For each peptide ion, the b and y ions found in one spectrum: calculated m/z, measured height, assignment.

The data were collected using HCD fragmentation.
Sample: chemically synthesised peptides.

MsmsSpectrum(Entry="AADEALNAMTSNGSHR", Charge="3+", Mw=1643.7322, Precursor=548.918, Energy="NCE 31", productMz=[143.081, 175.119, 258.108, 285.641, 312.178, 379.681, 399.210, 456.231, 458.188, 480.719, 537.741, 570.274, 571.272, 594.283, 629.802, 657.306, 685.315, 694.323, 751.836, 756.352, 758.354, 787.355, 889.394, 960.432, 1074.474, 1075.472, 1187.559], height=[71, 100, 21, 3, 18, 6, 11, 17, 4, 14, 24, 22, 11, 35, 12, 35, 9, 15, 8, 3, 52, 4, 25, 30, 40, 9, 2], annotation=["b2", "y1", "b3", "y5++", "y2", "y7++", "y3", "y4", "b5", "y9++", "y10++", "y5", "b6", "y11++", "y12++", "y6", "b7", "y13++", "y14++", "b8", "y7", "y15++", "y8", "y9", "y10", "b11", "y11"])

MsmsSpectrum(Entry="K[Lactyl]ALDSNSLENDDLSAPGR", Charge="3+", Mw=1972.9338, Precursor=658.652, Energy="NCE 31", productMz=[165.100, 175.119, 232.140, 272.160, 329.193, 385.245, 394.693, 400.230, 415.704, 451.235, 487.262, 500.271, 515.756, 587.304, 600.346, 630.291, 701.346, 715.373, 788.378, 795.356, 830.400, 887.416, 900.418, 901.463, 944.443, 1030.505, 1073.486, 1144.548, 1186.570, 1259.575, 1374.602], height=[4, 20, 1, 18, 57, 13, 9, 41, 1, 1, 100, 11, 2, 15, 32, 3, 16, 25, 26, 1, 25, 1, 1, 8, 26, 5, 21, 1, 1, 1, 3], annotation=["y3++", "y1", "y2", "b2", "y3", "b3", "b7++", "y4", "y8++", "b8++", "y5", "b4", "b9++", "b5", "y6", "b11++", "b6", "y7", "b7", "y15++", "y8", "y17++", "b17++", "b8", "y9", "b9", "y10", "b10", "y11", "b11", "b12"])

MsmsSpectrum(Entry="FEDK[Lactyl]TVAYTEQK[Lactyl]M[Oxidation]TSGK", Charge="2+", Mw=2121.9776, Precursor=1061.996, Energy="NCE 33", productMz=[147.113, 204.134, 277.118, 291.166, 392.145, 392.214, 539.249, 564.266, 592.261, 693.309, 739.365, 792.377, 863.415, 867.424, 996.467, 1097.514, 1260.578, 1331.615, 1384.627, 1430.683, 1531.731], height=[11, 24, 66, 29, 58, 51, 51, 11, 28, 18, 46, 9, 13, 15, 32, 56, 89, 100, 13, 37, 32], annotation=["y1", "y2", "b2", "y3", "b3", "y4", "y5", "b9++", "b4", "b5", "y6", "b6", "b7", "y7", "y8", "y9", "y10", "y11", "b11", "y12", "y13"])

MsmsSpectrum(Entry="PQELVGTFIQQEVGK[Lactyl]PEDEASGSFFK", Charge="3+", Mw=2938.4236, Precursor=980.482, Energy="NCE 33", productMz=[147.113, 226.119, 294.181, 355.161, 441.250, 468.245, 528.282, 567.314, 585.303, 607.272, 672.335, 725.383, 743.372, 872.451, 985.535, 987.442, 1113.594, 1116.484, 1213.537, 1241.652, 1370.695, 1413.653, 1470.675, 1526.785, 1569.743], height=[13, 17, 6, 24, 6, 26, 3, 21, 9, 17, 10, 5, 11, 15, 12, 17, 5, 4, 100, 4, 7, 7, 21, 5, 6], annotation=["y1", "b2", "y2", "b3", "y3", "b4", "y4", "b5", "y5", "y11++", "y6", "b7", "y7", "b8", "b9", "y9", "b10", "y10", "y11", "b11", "b12", "y12", "y13", "b14", "y14"])

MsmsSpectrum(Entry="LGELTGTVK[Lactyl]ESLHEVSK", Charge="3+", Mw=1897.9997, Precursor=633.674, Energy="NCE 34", productMz=[147.113, 171.113, 234.145, 300.155, 333.213, 413.239, 462.256, 564.798, 599.315, 614.333, 664.856, 693.367, 712.399, 743.891, 799.431, 800.433, 893.465, 928.473, 1128.589, 1227.658, 1385.727, 1486.775], height=[100, 81, 59, 95, 18, 9, 23, 25, 31, 19, 22, 44, 15, 43, 57, 38, 22, 76, 91, 28, 34, 16], annotation=["y1", "b2", "y2", "b3", "y3", "b4", "y4", "y9++", "y5", "y10++", "y11++", "y12++", "y6", "y13++", "y7", "y14++", "y16++", "y8", "y9", "y10", "y12", "y13"])

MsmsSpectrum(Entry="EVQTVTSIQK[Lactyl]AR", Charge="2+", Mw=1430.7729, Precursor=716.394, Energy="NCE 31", productMz=[175.119, 229.118, 246.156, 357.177, 446.272, 458.225, 557.293, 574.331, 687.415, 745.373, 774.447, 858.457, 875.495, 974.563, 986.515, 1075.611, 1186.631, 1203.669], height=[41, 15, 13, 12, 6, 8, 5, 17, 13, 1, 28, 4, 100, 10, 1, 40, 2, 2], annotation=["y1", "b2", "y2", "b3", "y3", "b4", "b5", "y4", "y5", "b7", "y6", "b8", "y7", "y8", "b9", "y9", "b10", "y10"])

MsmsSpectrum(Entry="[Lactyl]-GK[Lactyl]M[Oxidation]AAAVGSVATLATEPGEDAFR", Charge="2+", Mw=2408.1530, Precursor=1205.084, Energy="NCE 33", productMz=[175.119, 330.166, 393.224, 477.201, 548.238, 619.276, 690.313, 789.381, 791.368, 1021.458, 1092.496], height=[76, 61, 37, 65, 87, 84, 73, 23, 100, 21, 20], annotation=["y1", "b2", "y3", "b3", "b4", "b5", "b6", "b7", "y7", "y9", "y10"])

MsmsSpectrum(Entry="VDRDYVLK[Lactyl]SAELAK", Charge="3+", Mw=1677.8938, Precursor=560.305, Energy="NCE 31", productMz=[147.113, 166.121, 218.150, 266.160, 331.234, 371.204, 409.735, 466.277, 486.231, 531.314, 610.320, 618.346, 649.294, 674.841, 748.362, 818.462, 861.446, 931.546], height=[100, 1, 10, 3, 54, 19, 5, 2, 1, 7, 8, 36, 13, 2, 23, 10, 11, 6], annotation=["y1", "y3++", "y2", "y5++", "y3", "b3", "y7++", "y8++", "b4", "y5", "b10++", "y6", "b5", "b11++", "b6", "y7", "b7", "y8"])

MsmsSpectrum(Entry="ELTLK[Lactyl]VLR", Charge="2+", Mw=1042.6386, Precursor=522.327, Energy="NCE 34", productMz=[175.119, 243.134, 288.203, 294.197, 344.182, 350.739, 387.271, 435.271, 587.388, 700.472, 801.519, 914.603], height=[61, 12, 24, 6, 4, 8, 53, 9, 95, 46, 100, 3], annotation=["y1", "b2", "y2", "y4++", "b3", "y5++", "y3", "b7++", "y4", "y5", "y6", "y7"])

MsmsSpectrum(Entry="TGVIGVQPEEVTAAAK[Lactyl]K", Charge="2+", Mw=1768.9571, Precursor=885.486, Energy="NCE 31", productMz=[147.113, 159.076, 258.145, 347.229, 371.229, 418.266, 428.250, 489.303, 527.319, 558.301, 560.340, 622.330, 655.377, 661.388, 752.430, 760.456, 806.451, 889.499, 1018.542, 1115.594, 1243.653, 1342.721, 1399.743, 1512.827], height=[42, 24, 100, 15, 17, 13, 28, 17, 20, 6, 9, 5, 7, 19, 1, 10, 1, 8, 3, 100, 31, 7, 31, 1], annotation=["y1", "b2", "b3", "y2", "b4", "y3", "b5", "y4", "b6", "y10++", "y5", "y11++", "b7", "y6", "b8", "y7", "y15++", "y8", "y9", "y10", "y11", "y12", "y13", "y14"])

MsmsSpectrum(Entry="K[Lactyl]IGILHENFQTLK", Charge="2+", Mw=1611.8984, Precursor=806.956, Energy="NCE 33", productMz=[147.113, 260.197, 314.207, 361.245, 371.229, 484.313, 489.303, 508.762, 562.809, 565.304, 626.838, 636.372, 650.356, 706.898, 734.456, 750.414, 863.499, 879.457, 977.541, 1016.516, 1124.610, 1129.600, 1242.684, 1252.668, 1299.706, 1353.716, 1412.790], height=[78, 56, 66, 34, 100, 39, 9, 23, 11, 10, 10, 15, 38, 16, 15, 42, 17, 54, 15, 97, 25, 71, 8, 18, 81, 17, 10], annotation=["y1", "y2", "b2", "y3", "b3", "b4", "y4", "y8++", "b9++", "y9++", "b10++", "y5", "y11++", "y12++", "b6", "y6", "b7", "y7", "b8", "y8", "b9", "y9", "y10", "b10", "y11", "b11", "y12"])

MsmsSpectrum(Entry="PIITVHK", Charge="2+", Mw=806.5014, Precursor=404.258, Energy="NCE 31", productMz=[147.113, 211.144, 284.172, 299.190, 324.228, 331.205, 383.240, 425.276, 484.288, 524.344, 597.372, 710.456], height=[48, 54, 40, 2, 13, 5, 18, 5, 20, 5, 100, 37], annotation=["y1", "b2", "y2", "y5++", "b3", "b6++", "y3", "b4", "y4", "b5", "y5", "y6"])